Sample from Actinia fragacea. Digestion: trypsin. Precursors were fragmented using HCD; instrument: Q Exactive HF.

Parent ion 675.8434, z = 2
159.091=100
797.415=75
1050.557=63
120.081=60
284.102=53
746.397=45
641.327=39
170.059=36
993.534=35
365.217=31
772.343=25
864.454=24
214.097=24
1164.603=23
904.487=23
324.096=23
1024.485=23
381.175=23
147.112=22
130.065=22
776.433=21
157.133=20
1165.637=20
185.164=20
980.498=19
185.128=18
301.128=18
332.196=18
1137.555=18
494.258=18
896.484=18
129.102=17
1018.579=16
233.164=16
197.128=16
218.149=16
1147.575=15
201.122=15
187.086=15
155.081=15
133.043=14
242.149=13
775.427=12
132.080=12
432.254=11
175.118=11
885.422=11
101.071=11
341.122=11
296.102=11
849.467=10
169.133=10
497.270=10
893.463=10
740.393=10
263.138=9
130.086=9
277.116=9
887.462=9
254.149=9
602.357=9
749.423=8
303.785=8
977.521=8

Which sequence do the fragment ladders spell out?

Precursor at m/z 675.8434 and 2+, hence neutral mass 1349.672 Da.

From a start of water plus a proton (19.018), the y ions read from the C-terminal end:
y1 147.112: +128.094 = K
y2 218.149: +71.037 = A
y3 365.217: +147.068 = F
y4 494.258: +129.041 = E
y5 641.327: +147.069 = F
y6 740.393: +99.066 = V
y7 797.415: +57.022 = G
y8 896.484: +99.069 = V
y9 993.534: +97.050 = P
y10 1050.557: +57.023 = G
y11 1164.603: +114.046 = N
Subtracting the last y ion from MH+: 186.08 = W

This spectrum was matched to WNGPVGVFEFAK, which has a computed mass of 1349.677 Da.

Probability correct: 0.99
Identified fragments:
mz,ion
120.08,imm(F)
129.10,y1-H2O+
130.09,y1-NH3+
147.11,y1+
155.08,internal-GP
159.09,imm(W)
169.13,internal-PV-CO
197.13,internal-PV
201.12,y2-NH3+
218.15,y2+
254.15,internal-GPV
277.12,internal-FE
284.10,b2-NH3+
301.13,b2+
341.12,b3-NH3+
365.22,y3+
494.26,y4+
497.27,y9++
641.33,y5+
740.39,y6+
797.42,y7+
896.48,y8+
993.53,y9+
1050.56,y10+
1147.58,y11-NH3+
1164.60,y11+